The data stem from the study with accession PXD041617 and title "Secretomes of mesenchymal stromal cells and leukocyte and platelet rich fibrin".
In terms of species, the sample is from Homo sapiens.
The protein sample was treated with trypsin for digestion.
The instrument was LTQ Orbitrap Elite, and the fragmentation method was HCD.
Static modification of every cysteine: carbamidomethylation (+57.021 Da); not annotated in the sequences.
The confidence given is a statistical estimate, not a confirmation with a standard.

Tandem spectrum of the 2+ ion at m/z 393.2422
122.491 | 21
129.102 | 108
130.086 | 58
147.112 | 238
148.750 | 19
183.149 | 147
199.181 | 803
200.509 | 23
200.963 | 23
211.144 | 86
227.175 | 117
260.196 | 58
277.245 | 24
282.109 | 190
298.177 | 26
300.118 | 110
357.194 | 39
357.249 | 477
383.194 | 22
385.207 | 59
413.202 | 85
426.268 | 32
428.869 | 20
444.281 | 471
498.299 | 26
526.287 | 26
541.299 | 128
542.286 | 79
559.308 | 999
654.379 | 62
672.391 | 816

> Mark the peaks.
129.102 → y1-H2O
130.086 → y1-NH3
147.112 → y1
183.149 → internal PI-CO
199.181 → a2
211.144 → internal PI
227.175 → b2
260.196 → y2
282.109 → internal DSP-H2O
298.177 → internal SPI
300.118 → internal DSP
357.249 → y3
413.202 → internal LDSP
426.268 → y4-H2O
444.281 → y4
526.287 → b5
541.299 → y5-H2O
542.286 → y5-NH3
559.308 → y5
654.379 → y6-H2O
672.391 → y6

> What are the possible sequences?
#1 LLDSPIK (99%)

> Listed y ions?
y1, y2, y3, y4, y5 and y6.